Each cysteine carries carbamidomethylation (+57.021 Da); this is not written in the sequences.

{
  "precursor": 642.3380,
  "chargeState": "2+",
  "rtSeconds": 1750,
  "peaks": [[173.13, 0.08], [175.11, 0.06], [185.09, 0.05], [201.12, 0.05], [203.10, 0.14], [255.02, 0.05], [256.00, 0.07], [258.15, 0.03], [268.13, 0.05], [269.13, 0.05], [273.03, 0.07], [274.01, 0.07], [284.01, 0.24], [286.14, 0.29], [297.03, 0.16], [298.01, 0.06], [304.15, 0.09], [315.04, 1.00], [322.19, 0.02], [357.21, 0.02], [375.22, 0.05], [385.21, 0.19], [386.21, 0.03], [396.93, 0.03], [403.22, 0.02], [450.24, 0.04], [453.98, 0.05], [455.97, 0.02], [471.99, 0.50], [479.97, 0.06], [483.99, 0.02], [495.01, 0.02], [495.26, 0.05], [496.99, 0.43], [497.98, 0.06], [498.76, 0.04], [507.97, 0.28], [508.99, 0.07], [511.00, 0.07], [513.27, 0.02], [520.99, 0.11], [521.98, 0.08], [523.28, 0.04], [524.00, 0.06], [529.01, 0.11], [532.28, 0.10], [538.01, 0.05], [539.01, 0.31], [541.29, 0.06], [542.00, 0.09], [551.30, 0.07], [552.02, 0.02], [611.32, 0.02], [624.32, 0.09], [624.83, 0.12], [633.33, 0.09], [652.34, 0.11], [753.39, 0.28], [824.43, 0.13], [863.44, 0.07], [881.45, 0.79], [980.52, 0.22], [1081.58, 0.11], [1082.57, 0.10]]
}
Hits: {"TTTVGATTTQFR": "very strong, 99%"}
Mods: none
Elemental formula: C54H90N16O20
Precursor error: +7.6 ppm
Matched intensity: 38%
Protein's organism: Homo sapiens
Neutral mass: 1282.661 Da
Peak identities: 322.19 -> y2; 450.24 -> y3; 551.30 -> y4; 652.34 -> y5; 753.39 -> y6; 824.43 -> y7; 881.45 -> y8; 980.52 -> y9; 1081.58 -> y10; 541.29 -> y10++; 203.10 -> b2; 304.15 -> b3; 403.22 -> b4; 863.44 -> y8-H2O; 532.28 -> y10-H2O++; 185.09 -> b2-H2O; 286.14 -> b3-H2O; 385.21 -> b4-H2O; 513.27 -> b6-H2O; 175.11 -> a2; 375.22 -> a4; 633.33 -> precursor-H2O++; 258.15 -> int TVG

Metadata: The sample is from Homo sapiens. MS2 fragmentation method: HCD.